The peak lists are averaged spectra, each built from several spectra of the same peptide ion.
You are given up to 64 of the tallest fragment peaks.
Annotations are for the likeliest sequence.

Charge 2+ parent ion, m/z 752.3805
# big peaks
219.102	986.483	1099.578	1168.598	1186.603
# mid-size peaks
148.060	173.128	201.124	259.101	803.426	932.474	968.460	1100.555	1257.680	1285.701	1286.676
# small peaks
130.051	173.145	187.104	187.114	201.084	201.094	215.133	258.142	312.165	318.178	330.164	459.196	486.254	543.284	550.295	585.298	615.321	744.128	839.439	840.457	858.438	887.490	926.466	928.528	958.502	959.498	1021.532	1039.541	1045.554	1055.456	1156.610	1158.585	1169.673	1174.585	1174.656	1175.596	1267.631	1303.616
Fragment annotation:
130.051 y1-H2O
148.060 y1
173.128 a2
187.104 int. SV
201.084 y2-H2O
201.124 b2
219.102 y2
258.142 int. SVA
312.165 b3-H2O
318.178 y3
330.164 b3
459.196 b4
550.295 b9²⁺
585.298 b10-NH3²⁺
803.426 y7
839.439 b7-H2O
932.474 y8
968.460 b8-H2O
986.483 b8
1045.554 y9
1099.578 b9
1156.610 y10-H2O
1168.598 b10-H2O
1174.585 y10
1175.596 y10 iso1
1186.603 b10
1257.680 a11
1267.631 b11-H2O
1285.701 b11
1303.616 y11
Best hit: SLEEIERELSVAE 0.99
Modifications: none | Calculated mass: 1502.7464 Da | Bond coverage: 10 of 12

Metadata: Sample species: Zea mays. Precursors were fragmented using CID.